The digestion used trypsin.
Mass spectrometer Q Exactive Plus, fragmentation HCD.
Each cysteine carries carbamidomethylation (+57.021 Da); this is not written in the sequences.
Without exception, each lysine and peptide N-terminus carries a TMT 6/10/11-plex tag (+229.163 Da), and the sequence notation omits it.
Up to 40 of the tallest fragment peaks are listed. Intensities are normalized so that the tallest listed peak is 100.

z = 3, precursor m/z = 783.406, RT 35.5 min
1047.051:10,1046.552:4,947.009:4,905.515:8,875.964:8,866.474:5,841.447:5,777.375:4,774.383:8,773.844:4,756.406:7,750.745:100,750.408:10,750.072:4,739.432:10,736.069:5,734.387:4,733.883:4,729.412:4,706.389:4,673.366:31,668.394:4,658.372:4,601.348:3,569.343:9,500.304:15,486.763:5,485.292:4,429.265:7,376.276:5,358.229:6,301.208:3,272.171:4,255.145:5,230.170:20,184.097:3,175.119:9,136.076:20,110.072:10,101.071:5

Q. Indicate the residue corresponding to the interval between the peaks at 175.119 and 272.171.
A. The peaks are 97.052 apart, matching proline (P) with residue mass 97.053.

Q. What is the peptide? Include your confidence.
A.
#1 QAAPAAPS[+79.9663]PPERPAEPVTPR (0.99)

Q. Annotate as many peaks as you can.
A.
mz,ion
175.119,y1 +R
272.171,y2 +P
569.343,y5 +PVT
866.474,y8 +PAE
673.366,y12++
358.229,b1 +Q
429.265,b2 +A
500.304,b3 +A
668.394,b5 +PA
739.432,b6 +A
255.145,y2-NH3
756.406,y14-H3PO4++
875.964,y17-H3PO4++
947.009,y19-H3PO4++
841.447,b15-H3PO4++
750.745,precursor-H3PO4+++
101.071,immonium Q
230.170,cleaved tag

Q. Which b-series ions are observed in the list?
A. b1, b2, b3, b5 and b6.